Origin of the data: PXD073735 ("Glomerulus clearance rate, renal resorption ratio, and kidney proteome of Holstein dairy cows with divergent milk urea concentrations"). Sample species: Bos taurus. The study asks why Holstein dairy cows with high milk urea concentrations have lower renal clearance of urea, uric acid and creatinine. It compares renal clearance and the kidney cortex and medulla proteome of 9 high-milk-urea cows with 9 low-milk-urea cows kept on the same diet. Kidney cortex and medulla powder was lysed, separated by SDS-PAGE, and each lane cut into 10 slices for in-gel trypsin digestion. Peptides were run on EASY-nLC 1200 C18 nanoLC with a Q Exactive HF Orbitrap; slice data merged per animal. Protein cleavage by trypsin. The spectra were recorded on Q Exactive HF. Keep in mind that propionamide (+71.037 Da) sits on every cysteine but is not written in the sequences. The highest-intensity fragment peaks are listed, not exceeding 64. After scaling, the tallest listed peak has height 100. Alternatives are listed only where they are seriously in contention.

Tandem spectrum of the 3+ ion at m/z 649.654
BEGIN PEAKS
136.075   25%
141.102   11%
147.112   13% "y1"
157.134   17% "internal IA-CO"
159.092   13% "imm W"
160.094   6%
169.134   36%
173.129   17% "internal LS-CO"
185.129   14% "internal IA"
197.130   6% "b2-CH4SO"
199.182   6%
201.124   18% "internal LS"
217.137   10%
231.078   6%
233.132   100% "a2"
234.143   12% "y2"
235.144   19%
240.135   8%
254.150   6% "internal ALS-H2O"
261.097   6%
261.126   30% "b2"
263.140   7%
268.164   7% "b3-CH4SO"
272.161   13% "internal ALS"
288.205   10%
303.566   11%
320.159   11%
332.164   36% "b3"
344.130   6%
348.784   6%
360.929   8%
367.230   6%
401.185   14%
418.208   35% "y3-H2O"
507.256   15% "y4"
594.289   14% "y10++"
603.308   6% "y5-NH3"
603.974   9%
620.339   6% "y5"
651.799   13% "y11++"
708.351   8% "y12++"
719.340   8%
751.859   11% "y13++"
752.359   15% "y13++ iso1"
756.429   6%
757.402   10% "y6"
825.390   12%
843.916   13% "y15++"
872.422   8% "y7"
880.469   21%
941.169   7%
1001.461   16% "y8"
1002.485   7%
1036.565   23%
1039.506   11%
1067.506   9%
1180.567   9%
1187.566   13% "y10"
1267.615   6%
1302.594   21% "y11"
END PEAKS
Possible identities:
1. M[+15.9949]IALSIDSVEDHLAW[+15.9949]SK (confidence 0.75)
2. something unlisted (confidence 0.25)
Precursor neutral mass: 1945.940 Da